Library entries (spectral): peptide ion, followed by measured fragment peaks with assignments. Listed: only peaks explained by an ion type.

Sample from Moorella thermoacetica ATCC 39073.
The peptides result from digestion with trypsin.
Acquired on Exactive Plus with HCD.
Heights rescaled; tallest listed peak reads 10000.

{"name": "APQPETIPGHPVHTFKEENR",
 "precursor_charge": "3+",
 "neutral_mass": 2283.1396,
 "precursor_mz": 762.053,
 "mzs": [169.10, 175.12, 198.12, 226.12, 227.10, 279.14, 289.16, 292.14, 297.16, 310.14, 328.15, 530.76, 619.81, 628.82, 697.35, 765.88, 774.39, 774.89, 822.41, 830.93, 831.43, 881.46, 881.96, 923.46, 986.00, 994.50, 995.00, 1050.03, 1060.51, 1256.64, 1547.77, 1548.77],
 "intensities": [1676, 856, 723, 2932, 889, 1122, 1521, 1415, 1317, 1010, 2080, 724, 823, 2137, 668, 690, 6636, 7822, 958, 627, 773, 778, 1016, 1432, 1059, 5420, 10000, 1390, 1897, 4404, 2622, 2795],
 "assignment": ["b2", "y1", "int PQ-CO", "int PQ", "int PE", "b3-H2O", "y2", "int PGH", "b3", "int PET-H2O", "int PET", "y8^2+", "y10-H2O^2+", "y10^2+", "y11^2+", "y13-NH3^2+", "y13^2+", "y13^2+ isotope", "y6", "y14^2+", "y14^2+ isotope", "y15^2+", "y15^2+ isotope", "y7", "y17-NH3^2+", "y17^2+", "y17^2+ isotope", "y18-NH3^2+", "y8", "y10", "y13", "y13 isotope"]}
Chance of being right: 99%

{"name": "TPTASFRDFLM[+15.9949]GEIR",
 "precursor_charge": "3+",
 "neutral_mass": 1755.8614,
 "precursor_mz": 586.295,
 "mzs": [171.11, 175.12, 181.10, 199.11, 288.20, 474.27, 552.61, 621.30, 661.85, 693.84, 697.36, 729.36, 747.89, 779.89, 796.41, 828.41],
 "intensities": [6182, 2708, 1210, 3760, 4800, 1194, 1793, 1113, 3191, 3101, 5498, 5366, 10000, 7153, 1948, 1121],
 "assignment": ["a2", "y1", "b2-H2O", "b2", "y2", "y4", "y14^3+", "y5", "y11-CH4SO^2+", "y11^2+", "y12-CH4SO^2+", "y12^2+", "y13-CH4SO^2+", "y13^2+", "y14-CH4SO^2+", "y14^2+"]}
Chance of being right: 99%

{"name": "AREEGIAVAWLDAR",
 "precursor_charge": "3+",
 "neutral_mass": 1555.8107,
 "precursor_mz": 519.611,
 "mzs": [143.12, 159.09, 171.11, 175.12, 230.13, 246.16, 258.12, 322.16, 361.18, 474.27, 486.23, 543.25, 628.34, 656.33, 660.34, 699.38, 727.37, 731.38, 798.44, 826.44, 830.45, 869.48, 897.48],
 "intensities": [1388, 4297, 959, 1776, 776, 10000, 1219, 1121, 2322, 3745, 742, 2041, 1490, 3689, 6016, 2241, 9077, 5918, 1671, 2607, 1189, 1075, 2124],
 "assignment": ["int GI-CO", "W immonium", "int GI", "y1", "int AW-CO", "y2", "int AW", "y5-NH3^2+", "y3", "y4", "b4", "b5", "a6", "b6", "y5", "a7", "b7", "y6", "a8", "b8", "y7", "a9", "b9"]}
Chance of being right: 99%